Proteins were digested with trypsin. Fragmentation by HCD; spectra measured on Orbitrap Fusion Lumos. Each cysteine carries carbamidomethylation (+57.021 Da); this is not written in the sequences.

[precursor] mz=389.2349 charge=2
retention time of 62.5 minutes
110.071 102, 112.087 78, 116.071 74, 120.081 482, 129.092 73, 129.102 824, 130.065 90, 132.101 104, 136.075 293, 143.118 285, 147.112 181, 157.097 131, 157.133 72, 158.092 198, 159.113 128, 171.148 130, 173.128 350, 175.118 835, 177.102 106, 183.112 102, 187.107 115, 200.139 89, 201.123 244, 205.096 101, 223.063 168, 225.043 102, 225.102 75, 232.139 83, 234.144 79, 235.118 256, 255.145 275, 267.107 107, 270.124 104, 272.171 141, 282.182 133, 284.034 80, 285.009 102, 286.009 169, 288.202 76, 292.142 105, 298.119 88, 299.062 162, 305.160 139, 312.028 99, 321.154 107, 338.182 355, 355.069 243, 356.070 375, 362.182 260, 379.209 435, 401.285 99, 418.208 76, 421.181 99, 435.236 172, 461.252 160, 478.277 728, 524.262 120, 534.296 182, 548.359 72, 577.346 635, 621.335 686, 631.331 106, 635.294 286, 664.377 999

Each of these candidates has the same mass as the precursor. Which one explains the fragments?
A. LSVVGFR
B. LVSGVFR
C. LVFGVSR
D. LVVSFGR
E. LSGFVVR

It's A: LSVVGFR.

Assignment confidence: confident, 98%
Assigned peaks:
664.377 → y6
175.118 → y1
129.102 → internal VG-CO
478.277 → y4
577.346 → y5
120.081 → Imm-F
379.209 → y3
173.128 → a2
362.182 → y3-NH3
201.123 → b2
158.092 → y1-NH3
461.252 → y4-NH3
305.160 → y2-NH3
282.182 → b3-H2O
157.097 → internal VG
159.113 → internal SV-CO
187.107 → internal SV
177.102 → internal GF-CO
183.112 → b2-H2O
205.096 → internal GF
112.087 → Imm-R-NH3